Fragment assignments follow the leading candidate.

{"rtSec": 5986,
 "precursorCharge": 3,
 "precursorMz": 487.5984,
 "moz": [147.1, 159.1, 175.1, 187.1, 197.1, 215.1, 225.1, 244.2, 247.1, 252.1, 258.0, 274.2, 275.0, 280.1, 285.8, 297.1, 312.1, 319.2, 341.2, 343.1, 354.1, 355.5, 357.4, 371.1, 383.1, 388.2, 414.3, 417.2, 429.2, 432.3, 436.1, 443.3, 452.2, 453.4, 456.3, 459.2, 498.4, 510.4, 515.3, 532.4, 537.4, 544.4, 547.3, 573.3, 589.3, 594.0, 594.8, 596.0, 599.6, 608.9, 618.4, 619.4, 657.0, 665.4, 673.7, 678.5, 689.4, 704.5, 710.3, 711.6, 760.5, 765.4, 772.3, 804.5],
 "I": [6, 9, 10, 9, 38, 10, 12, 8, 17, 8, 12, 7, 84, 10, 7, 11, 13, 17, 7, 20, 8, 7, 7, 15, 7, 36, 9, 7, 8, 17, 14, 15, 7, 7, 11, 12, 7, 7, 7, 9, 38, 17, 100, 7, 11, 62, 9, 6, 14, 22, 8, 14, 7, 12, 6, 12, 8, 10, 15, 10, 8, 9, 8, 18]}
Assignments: 175.1 is y1; 547.3 is y4; 274.2 is y4 2+; 618.4 is y5; 689.4 is y6; 804.5 is y7; 537.4 is y10 2+; 594.0 is y11 2+; 275.0 is b2; 388.2 is b3; 772.3 is b7; 432.3 is y3-H2O; 258.0 is b2-NH3; 371.1 is b3-NH3; 247.1 is a2
Peptide: NC[Carbamidomethyl]IVAVDAAPFKR (very high, 99%)
Mods: carbamidomethylation on C2
Matched intensity: 46%
Backbone bonds with an ion: 7 of 12
Stretches of unproven order: N1-C2, V4-V6, P10-K12

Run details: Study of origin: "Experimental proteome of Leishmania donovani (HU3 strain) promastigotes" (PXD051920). The sample was sourced from Leishmania donovani. Sample details: strain: HU3; material: promastigote cells; time: mid-logarithmic growth phase; medium: RPMI with 10% fetal bovine serum and hemin. Protease: trypsin. MS used: LTQ Orbitrap Velos. Fragment masses are of low resolution, good to about 0.5 m/z.